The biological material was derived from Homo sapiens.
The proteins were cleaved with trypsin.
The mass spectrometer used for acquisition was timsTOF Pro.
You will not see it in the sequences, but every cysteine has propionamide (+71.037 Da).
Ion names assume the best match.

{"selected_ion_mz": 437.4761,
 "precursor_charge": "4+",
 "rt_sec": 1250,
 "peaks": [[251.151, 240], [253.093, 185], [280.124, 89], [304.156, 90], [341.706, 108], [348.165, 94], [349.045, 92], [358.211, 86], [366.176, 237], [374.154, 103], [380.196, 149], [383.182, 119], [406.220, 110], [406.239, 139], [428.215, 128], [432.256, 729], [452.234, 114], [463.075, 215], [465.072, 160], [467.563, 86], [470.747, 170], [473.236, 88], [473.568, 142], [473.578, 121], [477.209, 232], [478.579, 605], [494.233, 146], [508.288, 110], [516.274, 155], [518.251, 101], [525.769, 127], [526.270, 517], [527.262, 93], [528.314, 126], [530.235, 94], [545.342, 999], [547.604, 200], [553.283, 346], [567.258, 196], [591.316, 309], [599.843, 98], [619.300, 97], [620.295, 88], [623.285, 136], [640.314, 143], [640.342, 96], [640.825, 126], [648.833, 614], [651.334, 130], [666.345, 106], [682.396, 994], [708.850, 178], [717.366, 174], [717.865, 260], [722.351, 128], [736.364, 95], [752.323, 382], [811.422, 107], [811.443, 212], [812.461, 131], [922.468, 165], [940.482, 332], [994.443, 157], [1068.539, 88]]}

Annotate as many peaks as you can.
251.151  int IH
253.093  int HD
304.156  y2
341.706  y5^2
366.176  int IHD
380.196  int EIH
406.220  y6^2
432.256  y3
470.747  y7^2
478.579  y11^3
494.233  int HDLQ
508.288  int EHIK
516.274  y12^3
525.769  y8-H2O^2
526.270  y8-NH3^2
528.314  y4-NH3
545.342  y4
591.316  y9^2
640.314  y10-NH3^2
648.833  y10^2
682.396  y5
708.850  y11-NH3^2
717.366  y11^2
717.865  y11^2 13C
722.351  b12^2
811.443  y6
922.468  y7-H2O
940.482  y7
1068.539  y8

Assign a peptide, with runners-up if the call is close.
AEIHDLQEEHIKER (high)